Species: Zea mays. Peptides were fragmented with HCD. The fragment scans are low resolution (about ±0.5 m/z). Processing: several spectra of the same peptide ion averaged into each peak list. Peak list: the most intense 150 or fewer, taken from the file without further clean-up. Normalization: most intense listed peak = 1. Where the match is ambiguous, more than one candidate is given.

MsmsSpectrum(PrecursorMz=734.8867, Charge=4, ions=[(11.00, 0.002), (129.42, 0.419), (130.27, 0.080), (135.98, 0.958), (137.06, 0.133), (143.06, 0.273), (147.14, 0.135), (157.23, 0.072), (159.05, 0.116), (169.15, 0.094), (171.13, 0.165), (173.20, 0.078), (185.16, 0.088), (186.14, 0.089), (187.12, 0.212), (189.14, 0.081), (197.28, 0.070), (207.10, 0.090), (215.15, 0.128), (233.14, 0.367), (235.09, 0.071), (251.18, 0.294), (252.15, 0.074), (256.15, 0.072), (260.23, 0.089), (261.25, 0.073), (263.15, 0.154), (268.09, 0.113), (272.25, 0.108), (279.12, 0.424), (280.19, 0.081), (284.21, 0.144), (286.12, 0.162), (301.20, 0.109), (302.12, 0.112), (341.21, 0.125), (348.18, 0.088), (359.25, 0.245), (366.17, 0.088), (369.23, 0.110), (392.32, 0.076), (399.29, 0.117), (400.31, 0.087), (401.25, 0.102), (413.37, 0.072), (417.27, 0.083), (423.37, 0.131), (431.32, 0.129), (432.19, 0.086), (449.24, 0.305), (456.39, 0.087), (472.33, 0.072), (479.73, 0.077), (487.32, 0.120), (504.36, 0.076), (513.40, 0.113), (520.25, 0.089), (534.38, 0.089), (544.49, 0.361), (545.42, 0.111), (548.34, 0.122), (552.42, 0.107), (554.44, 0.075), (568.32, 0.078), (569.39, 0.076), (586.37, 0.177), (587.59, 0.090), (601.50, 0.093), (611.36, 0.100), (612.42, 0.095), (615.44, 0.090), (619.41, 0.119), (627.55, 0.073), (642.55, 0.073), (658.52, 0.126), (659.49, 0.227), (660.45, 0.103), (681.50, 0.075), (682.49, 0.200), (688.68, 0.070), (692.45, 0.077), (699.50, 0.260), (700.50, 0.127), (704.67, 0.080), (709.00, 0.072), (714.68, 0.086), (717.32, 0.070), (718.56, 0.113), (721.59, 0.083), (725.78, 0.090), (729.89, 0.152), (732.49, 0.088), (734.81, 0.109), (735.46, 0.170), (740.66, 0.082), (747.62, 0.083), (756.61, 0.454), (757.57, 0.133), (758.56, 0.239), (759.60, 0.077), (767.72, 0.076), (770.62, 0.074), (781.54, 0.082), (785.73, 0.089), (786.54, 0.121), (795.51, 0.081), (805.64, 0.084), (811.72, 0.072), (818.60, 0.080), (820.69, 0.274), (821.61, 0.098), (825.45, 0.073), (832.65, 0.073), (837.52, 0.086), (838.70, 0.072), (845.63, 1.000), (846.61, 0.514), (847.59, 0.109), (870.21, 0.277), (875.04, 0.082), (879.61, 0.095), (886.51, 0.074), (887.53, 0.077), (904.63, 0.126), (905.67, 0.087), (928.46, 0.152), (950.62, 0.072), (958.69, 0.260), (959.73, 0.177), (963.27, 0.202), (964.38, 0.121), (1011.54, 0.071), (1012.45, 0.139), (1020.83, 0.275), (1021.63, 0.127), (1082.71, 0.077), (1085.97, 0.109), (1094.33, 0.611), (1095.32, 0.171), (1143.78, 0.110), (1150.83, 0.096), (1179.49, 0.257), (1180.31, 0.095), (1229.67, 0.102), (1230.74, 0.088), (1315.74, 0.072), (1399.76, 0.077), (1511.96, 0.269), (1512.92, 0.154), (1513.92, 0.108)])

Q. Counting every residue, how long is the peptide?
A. It has 28 residues.

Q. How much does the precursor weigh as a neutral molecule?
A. The m/z less the proton mass (1.00728), all multiplied by 4, is 2935.518 Da.

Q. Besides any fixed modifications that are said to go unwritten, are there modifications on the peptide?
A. Modifications to report: none.

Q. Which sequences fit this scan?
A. YDSTLGIFDADVKPVGDNAISVDGKVIK (prob. 0.99)

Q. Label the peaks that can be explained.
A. 135.98 Imm-Y, 147.14 y1, 251.18 a2, 260.23 y2, 279.12 b2, 348.18 b3-H2O, 359.25 y3, 366.17 b3, 423.37 y8^2, 449.24 b4-H2O, 487.32 y4, 544.49 y5, 545.42 y5 isotope, 658.52 y13^2, 659.49 y6, 660.45 y6 isotope, 756.61 y15^2, 758.56 y7, 759.60 y7 isotope, 820.69 y16^2, 845.63 y8, 846.61 y8 isotope, 870.21 y17^2, 958.69 y9, 959.73 y9 isotope, 963.27 y19^2, 1012.45 b9, 1020.83 y20^2, 1094.33 y21^2, 1143.78 y11, 1150.83 y22^2, 1179.49 y23^2, 1315.74 y13, 1511.96 y15, 1512.92 y15 isotope

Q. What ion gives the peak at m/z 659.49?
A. Ion y6 is the peak at m/z 659.49: the last 6 residues (DGKVIK), charge 1+.

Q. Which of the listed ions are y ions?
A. y1, y2, y3, y4, y5, y6, y7, y8, y9, y11, y13, y15, y16, y17, y19, y20, y21, y22 and y23.

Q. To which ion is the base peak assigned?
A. m/z 845.63 is y8: the last 8 residues (SVDGKVIK), charge 1+.

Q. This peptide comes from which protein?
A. Glyceraldehyde-3-phosphate dehydrogenase A, chloroplastic (GAPA, P09315), residues 115 to 142.